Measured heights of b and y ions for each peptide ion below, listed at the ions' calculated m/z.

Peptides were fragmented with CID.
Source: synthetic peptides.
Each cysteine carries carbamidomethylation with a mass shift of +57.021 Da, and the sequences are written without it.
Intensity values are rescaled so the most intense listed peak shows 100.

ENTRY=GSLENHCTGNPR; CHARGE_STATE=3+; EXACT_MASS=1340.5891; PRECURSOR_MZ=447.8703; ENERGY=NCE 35
m/z | INTENSITY | label
136.589 | 1 | y2++
145.061 | 4 | b2
175.119 | 1 | y1
193.611 | 1 | y3++
222.122 | 1 | y4++
258.145 | 2 | b3
272.172 | 5 | y2
272.646 | 5 | y5++
319.648 | 1 | b6++
352.661 | 4 | y6++
386.215 | 3 | y3
387.187 | 10 | b4
399.664 | 1 | b7++
421.190 | 6 | y7++
443.236 | 10 | y4
478.212 | 31 | y8++
478.698 | 23 | b9++
501.230 | 1 | b5
535.720 | 1 | b10++
542.733 | 91 | y9++
544.284 | 19 | y5
584.246 | 1 | b11++
599.275 | 100 | y10++
638.289 | 1 | b6
642.791 | 1 | y11++
704.314 | 1 | y6
798.320 | 1 | b7
841.373 | 1 | y7
899.368 | 1 | b8
955.416 | 1 | y8
956.389 | 1 | b9

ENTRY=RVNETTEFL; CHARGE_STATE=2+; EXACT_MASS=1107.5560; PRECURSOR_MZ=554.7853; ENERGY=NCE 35
m/z | INTENSITY | label
250.135 | 1 | b4++
256.177 | 1 | b2
279.170 | 39 | y2
351.182 | 1 | b6++
370.220 | 2 | b3
408.213 | 6 | y3
415.704 | 9 | b7++
489.238 | 100 | b8++
499.262 | 8 | b4
509.261 | 6 | y4
600.310 | 8 | b5
610.308 | 4 | y5
701.358 | 9 | b6
739.351 | 2 | y6
830.400 | 90 | b7
853.394 | 1 | y7
977.469 | 25 | b8

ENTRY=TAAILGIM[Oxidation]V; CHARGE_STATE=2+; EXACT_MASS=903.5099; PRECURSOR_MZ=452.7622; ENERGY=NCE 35
m/z | INTENSITY | label
173.092 | 11 | b2
244.129 | 9 | b3
265.122 | 57 | y2
357.213 | 41 | b4
378.206 | 8 | y3
435.227 | 100 | y4
470.297 | 49 | b5
527.319 | 9 | b6
548.311 | 70 | y5
640.403 | 63 | b7
661.395 | 7 | y6
732.432 | 9 | y7
787.438 | 36 | b8

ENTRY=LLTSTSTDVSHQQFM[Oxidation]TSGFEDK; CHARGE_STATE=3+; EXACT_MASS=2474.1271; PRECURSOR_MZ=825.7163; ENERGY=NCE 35
m/z | INTENSITY | label
262.140 | 4 | y2
328.223 | 17 | b3
391.182 | 3 | y3
392.180 | 1 | y7++
415.255 | 3 | b4
465.697 | 2 | y8++
516.303 | 7 | b5
538.251 | 3 | y4
539.232 | 11 | y9++
595.272 | 18 | y5
603.261 | 4 | y10++
603.335 | 4 | b6
635.817 | 5 | b12++
667.290 | 11 | y11++
682.304 | 33 | y6
699.847 | 18 | b13++
704.383 | 8 | b7
735.820 | 43 | y12++
773.381 | 18 | b14++
779.336 | 59 | y13++
783.352 | 31 | y7
828.870 | 9 | y14++
886.383 | 62 | y15++
918.478 | 5 | b9
930.387 | 21 | y8
936.907 | 100 | y16++
940.938 | 4 | b17++
969.449 | 6 | b18++
1005.510 | 9 | b10
1077.456 | 27 | y9
1107.505 | 79 | b20++
1142.569 | 5 | b11
1165.018 | 5 | b21++
1205.514 | 8 | y10
1270.627 | 3 | b12
1333.573 | 4 | y11
1398.686 | 5 | b13
1470.632 | 1 | y12
1545.754 | 1 | b14
1557.664 | 1 | y13
1656.732 | 1 | y14

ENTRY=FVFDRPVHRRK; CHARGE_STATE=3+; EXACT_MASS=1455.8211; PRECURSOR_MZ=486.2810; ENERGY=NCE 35
m/z | INTENSITY | label
147.113 | 7 | y1
152.111 | 1 | y2++
230.161 | 3 | y3++
247.144 | 19 | b2
303.214 | 4 | y2
333.174 | 1 | b5++
348.225 | 4 | y5++
381.700 | 8 | b6++
431.235 | 3 | b7++
459.315 | 26 | y3
474.802 | 100 | y7++
499.764 | 3 | b8++
509.239 | 16 | b4
532.315 | 7 | y8++
577.815 | 5 | b9++
596.374 | 1 | y4
605.849 | 30 | y9++
655.865 | 20 | b10++
665.341 | 27 | b5
695.442 | 2 | y5
762.393 | 1 | b6
861.462 | 1 | b7
1154.622 | 1 | b9

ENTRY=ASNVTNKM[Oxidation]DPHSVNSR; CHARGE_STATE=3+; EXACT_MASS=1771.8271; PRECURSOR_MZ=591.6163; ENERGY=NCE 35
m/z | INTENSITY | label
175.119 | 1 | y1
238.135 | 1 | y4++
262.151 | 1 | y2
273.119 | 2 | b3
350.180 | 11 | y6++
358.190 | 1 | b7++
372.188 | 2 | b4
376.194 | 1 | y3
398.707 | 100 | y7++
431.708 | 1 | b8++
456.220 | 1 | y8++
473.235 | 1 | b5
475.262 | 5 | y4
489.221 | 1 | b9++
529.738 | 2 | y9++
537.748 | 2 | b10++
562.294 | 35 | y5
606.277 | 4 | b11++
649.793 | 1 | b12++
650.807 | 5 | y11++
699.328 | 3 | b13++
699.353 | 3 | y6
701.331 | 20 | y12++
715.373 | 2 | b7
750.865 | 5 | y13++
756.349 | 1 | b14++
796.406 | 5 | y7
807.886 | 2 | y14++
851.402 | 1 | y15++
862.409 | 1 | b8
911.433 | 1 | y8
977.436 | 77 | b9
1058.468 | 1 | y9
1074.488 | 1 | b10

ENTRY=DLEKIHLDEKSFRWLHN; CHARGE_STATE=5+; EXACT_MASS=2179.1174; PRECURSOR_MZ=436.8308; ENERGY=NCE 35
m/z | INTENSITY | label
133.061 | 6 | y1
229.118 | 23 | b2
242.466 | 1 | y5+++
246.138 | 1 | b6+++
270.120 | 3 | y2
283.832 | 1 | b7+++
285.145 | 1 | y4++
291.489 | 1 | y6+++
300.174 | 1 | b5++
320.500 | 4 | y7+++
322.175 | 1 | b8+++
358.161 | 7 | b3
363.196 | 20 | y5++
363.198 | 20 | y8+++
365.189 | 1 | b9+++
368.703 | 10 | b6++
383.204 | 1 | y3
425.245 | 17 | b7++
436.730 | 1 | y6++
436.898 | 1 | b11+++
444.555 | 7 | y10+++
480.246 | 100 | y7++
482.249 | 14 | y11+++
485.921 | 20 | b12+++
486.256 | 20 | b4
527.936 | 15 | y12+++
537.954 | 3 | b13+++
544.293 | 7 | y8++
547.280 | 4 | b9++
565.630 | 11 | y13+++
569.283 | 2 | y4
599.340 | 5 | b5
599.981 | 4 | b14+++
608.329 | 13 | y14+++
611.327 | 8 | b10++
637.676 | 3 | b15+++
651.343 | 4 | y15+++
654.843 | 1 | b11++
666.328 | 4 | y10++
689.037 | 1 | y16+++
722.870 | 2 | y11++
725.384 | 2 | y5
728.378 | 1 | b12++
736.399 | 27 | b6
791.400 | 1 | y12++
847.942 | 1 | y13++
849.483 | 1 | b7
872.453 | 1 | y6
964.510 | 1 | b8
1093.552 | 1 | b9

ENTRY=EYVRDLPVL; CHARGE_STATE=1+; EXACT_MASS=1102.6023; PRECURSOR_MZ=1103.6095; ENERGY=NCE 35
m/z | INTENSITY | label
328.223 | 3 | y3
441.307 | 1 | y4
548.283 | 32 | b4
556.334 | 1 | y5
663.310 | 95 | b5
712.435 | 8 | y6
776.394 | 42 | b6
811.504 | 10 | y7
873.446 | 6 | b7
972.515 | 55 | b8
974.567 | 100 | y8

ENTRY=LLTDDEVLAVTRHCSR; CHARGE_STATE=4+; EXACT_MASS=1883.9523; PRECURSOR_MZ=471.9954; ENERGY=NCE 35
m/z | INTENSITY | label
175.119 | 1 | y1
187.085 | 1 | y4+++
211.594 | 1 | y3++
227.175 | 5 | b2
239.119 | 1 | y5+++
262.151 | 1 | y2
280.124 | 1 | y4++
305.824 | 1 | y7+++
328.223 | 1 | b3
329.503 | 3 | y8+++
358.174 | 1 | y5++
367.198 | 8 | y9+++
400.221 | 2 | y10+++
408.698 | 3 | y6++
422.182 | 1 | y3
443.235 | 1 | y11+++
443.250 | 1 | b4
458.233 | 9 | y7++
481.577 | 1 | y12+++
493.751 | 20 | y8++
519.919 | 3 | y13+++
541.943 | 1 | b14+++
550.293 | 9 | y9++
553.602 | 100 | y14+++
558.277 | 1 | b5
559.241 | 1 | y4
591.297 | 10 | y15+++
599.827 | 2 | y10++
663.867 | 1 | b12++
664.349 | 1 | y11++
687.320 | 2 | b6
715.342 | 1 | y5
721.862 | 4 | y12++
732.396 | 1 | b13++
779.376 | 1 | y13++
786.388 | 2 | b7
812.412 | 1 | b14++
816.389 | 1 | y6
829.899 | 1 | y14++
899.472 | 1 | b8
970.509 | 1 | b9
1170.625 | 1 | b11
1442.717 | 1 | y12

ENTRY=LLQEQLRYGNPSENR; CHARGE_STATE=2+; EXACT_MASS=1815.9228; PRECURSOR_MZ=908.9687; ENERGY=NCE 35
m/z | INTENSITY | label
289.162 | 31 | y2
355.234 | 9 | b3
387.180 | 8 | y7++
418.204 | 4 | y3
441.264 | 1 | b7++
484.277 | 4 | b4
505.237 | 4 | y4
522.795 | 1 | b8++
546.763 | 6 | y9++
551.306 | 2 | b9++
602.289 | 76 | y5
603.305 | 19 | y10++
608.328 | 4 | b10++
612.335 | 12 | b5
667.334 | 29 | y11++
700.370 | 6 | b12++
716.332 | 16 | y6
725.419 | 10 | b6
731.855 | 11 | y12++
764.891 | 4 | b13++
773.354 | 53 | y7
795.885 | 20 | y13++
852.427 | 10 | y14++
881.520 | 50 | b7
936.417 | 97 | y8
1044.584 | 17 | b8
1092.518 | 1 | y9
1101.605 | 22 | b9
1215.648 | 100 | b10
1312.701 | 3 | b11
1399.733 | 14 | b12
1462.703 | 2 | y12
1528.775 | 99 | b13
1590.762 | 1 | y13
1642.818 | 36 | b14

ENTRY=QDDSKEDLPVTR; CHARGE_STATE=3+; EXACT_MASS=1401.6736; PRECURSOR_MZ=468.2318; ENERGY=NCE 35
m/z | INTENSITY | label
175.119 | 7 | y1
188.121 | 1 | y3++
236.648 | 100 | y4++
244.093 | 3 | b2
276.167 | 16 | y2
287.627 | 1 | b5++
293.190 | 5 | y5++
352.148 | 1 | b6++
359.120 | 3 | b3
375.235 | 28 | y3
409.662 | 8 | b7++
415.224 | 3 | y7++
446.152 | 4 | b4
466.204 | 1 | b8++
472.288 | 91 | y4
479.272 | 2 | y8++
514.730 | 4 | b9++
522.788 | 31 | y9++
564.264 | 1 | b10++
574.247 | 3 | b5
580.301 | 21 | y10++
585.372 | 20 | y5
614.788 | 1 | b11++
637.815 | 11 | y11++
700.399 | 9 | y6
703.289 | 1 | b6
818.316 | 2 | b7
829.441 | 3 | y7
931.400 | 7 | b8
957.536 | 1 | y8

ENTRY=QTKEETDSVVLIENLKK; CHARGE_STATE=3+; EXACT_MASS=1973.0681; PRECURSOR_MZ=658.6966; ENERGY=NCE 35
m/z | INTENSITY | label
230.114 | 3 | b2
244.129 | 7 | b4++
275.208 | 4 | y2
316.192 | 2 | y5++
358.208 | 2 | b3
359.174 | 5 | b6++
372.734 | 8 | y6++
388.292 | 6 | y3
429.276 | 18 | y7++
460.204 | 3 | b8++
478.811 | 27 | y8++
487.251 | 6 | b4
502.335 | 22 | y4
509.738 | 6 | b9++
528.345 | 10 | y9++
559.272 | 10 | b10++
571.861 | 12 | y10++
615.814 | 12 | b11++
616.294 | 6 | b5
629.374 | 10 | y11++
631.377 | 53 | y5
672.356 | 6 | b12++
679.898 | 17 | y12++
717.341 | 3 | b6
736.878 | 4 | b13++
744.419 | 100 | y13++
744.461 | 100 | y6
808.941 | 43 | y14++
832.368 | 9 | b7
850.441 | 3 | b15++
857.545 | 74 | y7
872.988 | 42 | y15++
914.489 | 12 | b16++
919.400 | 3 | b8
923.512 | 3 | y16++
956.614 | 35 | y8
1018.469 | 5 | b9
1055.682 | 3 | y9
1117.537 | 2 | b10
1142.714 | 5 | y10
1230.621 | 1 | b11
1257.741 | 1 | y11
1343.705 | 1 | b12

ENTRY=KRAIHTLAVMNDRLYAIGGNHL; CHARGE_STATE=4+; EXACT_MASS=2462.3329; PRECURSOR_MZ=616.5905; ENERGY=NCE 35
m/z | INTENSITY | label
192.106 | 1 | y3++
235.166 | 1 | b4++
249.127 | 1 | y5++
269.161 | 4 | y2
274.177 | 1 | b7+++
285.203 | 1 | b2
297.856 | 1 | b8+++
303.695 | 11 | b5++
305.669 | 2 | y6++
341.188 | 1 | y7++
354.219 | 8 | b6++
356.240 | 1 | b3
374.559 | 2 | b10+++
383.204 | 1 | y3
410.761 | 21 | b7++
440.225 | 4 | y4
446.280 | 18 | b8++
448.234 | 1 | y12+++
450.915 | 1 | b12+++
469.325 | 3 | b4
479.261 | 3 | y9++
491.914 | 1 | y13+++
495.814 | 24 | b9++
497.247 | 31 | y5
540.644 | 3 | b14+++
548.616 | 5 | y15+++
557.312 | 13 | y10++
561.334 | 6 | b10++
586.310 | 3 | y16+++
594.998 | 12 | b15+++
606.383 | 15 | b5
610.331 | 4 | y6
618.677 | 3 | b16+++
619.993 | 1 | y17+++
656.372 | 6 | b17+++
665.679 | 2 | y18+++
671.847 | 21 | y12++
675.379 | 8 | b18+++
675.869 | 8 | b12++
681.368 | 9 | y7
694.386 | 5 | b19+++
703.374 | 1 | y19+++
707.431 | 3 | b6
727.053 | 10 | y20+++
732.400 | 12 | b20+++
737.367 | 56 | y13++
753.920 | 2 | b13++
778.087 | 13 | b21+++
779.087 | 11 | y21+++
786.901 | 52 | y14++
810.462 | 7 | b14++
820.515 | 1 | b7
822.420 | 100 | y15++
844.431 | 3 | y8
878.962 | 29 | y16++
891.552 | 5 | b8
891.993 | 5 | b15++
927.512 | 22 | b16++
929.486 | 16 | y17++
957.515 | 2 | y9
984.054 | 4 | b17++
990.621 | 1 | b9
1012.565 | 1 | b18++
1041.075 | 2 | b19++
1054.557 | 1 | y19++
1098.097 | 1 | b20++
1113.616 | 1 | y10
1121.661 | 1 | b10
1228.643 | 1 | y11
1235.704 | 1 | b11
1342.686 | 1 | y12
1350.731 | 1 | b12
1473.727 | 1 | y13
1572.795 | 1 | y14